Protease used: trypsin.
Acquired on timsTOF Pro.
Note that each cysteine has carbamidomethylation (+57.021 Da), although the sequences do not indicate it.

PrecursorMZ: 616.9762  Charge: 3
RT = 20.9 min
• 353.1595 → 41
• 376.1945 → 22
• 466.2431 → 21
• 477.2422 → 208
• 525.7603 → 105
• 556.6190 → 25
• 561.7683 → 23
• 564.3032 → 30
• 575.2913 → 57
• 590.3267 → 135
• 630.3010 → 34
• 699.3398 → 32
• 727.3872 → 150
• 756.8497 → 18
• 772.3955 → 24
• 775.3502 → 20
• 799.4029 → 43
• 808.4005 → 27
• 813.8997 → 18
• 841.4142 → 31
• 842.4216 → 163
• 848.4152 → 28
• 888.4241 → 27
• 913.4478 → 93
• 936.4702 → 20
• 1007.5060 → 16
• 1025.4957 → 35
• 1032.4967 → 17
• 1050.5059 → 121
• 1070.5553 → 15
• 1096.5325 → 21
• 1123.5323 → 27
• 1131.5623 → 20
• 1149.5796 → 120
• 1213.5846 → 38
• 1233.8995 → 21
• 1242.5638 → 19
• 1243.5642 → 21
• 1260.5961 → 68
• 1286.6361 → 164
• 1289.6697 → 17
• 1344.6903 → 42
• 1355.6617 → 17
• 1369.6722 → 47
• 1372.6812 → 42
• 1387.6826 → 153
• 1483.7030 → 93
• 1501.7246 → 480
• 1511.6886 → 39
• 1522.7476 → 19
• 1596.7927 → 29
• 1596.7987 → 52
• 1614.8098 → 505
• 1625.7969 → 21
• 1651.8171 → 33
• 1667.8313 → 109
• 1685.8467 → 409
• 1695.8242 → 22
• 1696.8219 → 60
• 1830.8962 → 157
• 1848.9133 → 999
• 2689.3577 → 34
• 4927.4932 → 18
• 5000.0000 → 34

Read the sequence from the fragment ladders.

For precursor m/z 616.9762 and charge 3+: neutral mass 1847.907 Da.

y ladder (C-terminus first), start = water + proton (19.018):
y ion 376.1945: +357.1767 = an unread stretch
y ion 477.2422: +101.0477 = T
y ion 590.3267: +113.0845 = L/I
y ion 727.3872: +137.0605 = H
y ion 913.4478: +186.0606 = maybe W, or A + D, or E + G; order not shown
y ion 1050.5059: +137.0581 = H
y ion 1149.5796: +99.0737 = V
y ion 1286.6361: +137.0565 = H
y ion 1387.6826: +101.0465 = T
y ion 1501.7246: +114.0420 = N
y ion 1614.8098: +113.0852 = L/I
y ion 1685.8467: +71.0369 = A
From the final y ion to the whole peptide (MH+): 163.07 = Y

Starting from a proton (1.007), the b series reads from the N-terminus:
b ion 799.4029: +798.3956 = an unread stretch
b ion 936.4702: +137.0673 = H
b ion 1007.5060: +71.0358 = A
b ion 1372.6812: +365.1752 = an unread stretch

Across the two ladders, b 1007.5060 to the complement of y 727.3872: 115.03 = D

What the steps support is YALNTHVHADHLT<357.1767>; they leave the rest open. Leu and Ile weigh the same, so both are written L.

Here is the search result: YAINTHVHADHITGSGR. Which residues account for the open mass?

357.1767: GSGR, 357.176 by calculation
Peptide mass: 1847.903 Da (calculated).

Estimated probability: 0.99
Annotation: {"precursor+": 1848.9133, "y15+": 1614.8098, "y14+": 1501.7246, "y16+": 1685.8467, "y5+": 477.2422, "y12+": 1286.6361, "y13+": 1387.6826, "y7+": 727.3872, "y6+": 590.3267, "y10+": 1050.5059, "y11+": 1149.5796, "y16-H2O+": 1667.8313, "y10++": 525.7603, "y9+": 913.4478, "y14-H2O+": 1483.7030, "y11++": 575.2913, "y15-H2O+": 1596.7987, "y13-H2O+": 1369.6722, "b7+": 799.4029, "a12+": 1344.6903, "b12+": 1372.6812, "int. NTH": 353.1595, "b11++": 630.3010, "b10++": 561.7683, "y4+": 376.1945, "int. INTH": 466.2431, "b11-NH3+ isotope": 1243.5642, "y11-H2O+": 1131.5623, "b8+": 936.4702, "b11-NH3+": 1242.5638, "y10-H2O+": 1032.4967, "b12-NH3+": 1355.6617, "b9+": 1007.5060}